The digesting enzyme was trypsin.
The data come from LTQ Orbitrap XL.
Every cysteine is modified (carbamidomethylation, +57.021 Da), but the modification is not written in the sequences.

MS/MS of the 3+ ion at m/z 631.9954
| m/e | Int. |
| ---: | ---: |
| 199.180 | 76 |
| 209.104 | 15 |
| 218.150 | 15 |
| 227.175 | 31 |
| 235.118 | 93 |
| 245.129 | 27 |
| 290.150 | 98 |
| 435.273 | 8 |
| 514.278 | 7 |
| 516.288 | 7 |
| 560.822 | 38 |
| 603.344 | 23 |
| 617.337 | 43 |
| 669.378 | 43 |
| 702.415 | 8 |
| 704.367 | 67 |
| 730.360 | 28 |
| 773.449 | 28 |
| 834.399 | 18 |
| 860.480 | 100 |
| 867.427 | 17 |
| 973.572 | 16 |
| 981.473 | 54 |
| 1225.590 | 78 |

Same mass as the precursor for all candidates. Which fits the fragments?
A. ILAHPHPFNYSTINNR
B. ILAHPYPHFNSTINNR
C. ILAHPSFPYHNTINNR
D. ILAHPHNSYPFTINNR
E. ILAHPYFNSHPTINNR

A, which is ILAHPHPFNYSTINNR. Matches among the b and y ions: 12 for A, 7 for B, 6 for C, 8 for D and 6 for E.

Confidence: near certain
Annotated peaks: a2 (199.180), internal-AH (209.104), b2 (227.175), internal-HP (235.118), internal-PF (245.129), b4 (435.273), b9^2 (514.278), y4 (516.288), y5 (617.337), b6 (669.378), y6 (704.367), y12^2 (730.360), y14^2 (834.399), y7 (867.427), y8 (981.473), y10 (1225.590)